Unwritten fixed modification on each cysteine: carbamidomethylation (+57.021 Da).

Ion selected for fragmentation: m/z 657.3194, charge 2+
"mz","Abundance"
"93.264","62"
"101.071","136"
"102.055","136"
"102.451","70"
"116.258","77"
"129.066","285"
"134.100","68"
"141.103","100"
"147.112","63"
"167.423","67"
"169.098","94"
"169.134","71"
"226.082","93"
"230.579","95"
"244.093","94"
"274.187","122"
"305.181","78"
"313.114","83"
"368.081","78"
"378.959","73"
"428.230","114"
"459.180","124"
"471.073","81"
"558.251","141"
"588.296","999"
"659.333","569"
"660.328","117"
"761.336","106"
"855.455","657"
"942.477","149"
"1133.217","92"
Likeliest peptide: GAENSPVAPGEASK
Certainty: confident, 99%
Runners-up: none found
Elemental formula: C54H88N16O22
Share of listed intensity explained: 72%
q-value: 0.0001
Protein: MIF4G domain-containing protein (TGGT1_254940, S7W271)
Species: Toxoplasma gondii
Observed mass: 1312.624 Da
Residues the ladder does not order: G1-A2, E3-N4, P6-V7, P9-E11, A12-S13
Assignments: {"147.112": "y1", "305.181": "y3", "588.296": "y6", "659.333": "y7", "855.455": "y9", "428.230": "y9++", "942.477": "y10", "129.066": "b2", "459.180": "b5", "101.071": "a2", "141.103": "internal-AP-CO", "169.098": "internal-AP", "226.082": "internal-EN-H2O", "244.093": "internal-EN", "102.055": "Imm-E"}

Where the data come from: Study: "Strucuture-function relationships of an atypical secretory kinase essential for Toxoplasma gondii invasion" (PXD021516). Sample species: Toxoplasma gondii GT1. The peptides result from digestion with trypsin. Mass spectrometer: Q Exactive Plus.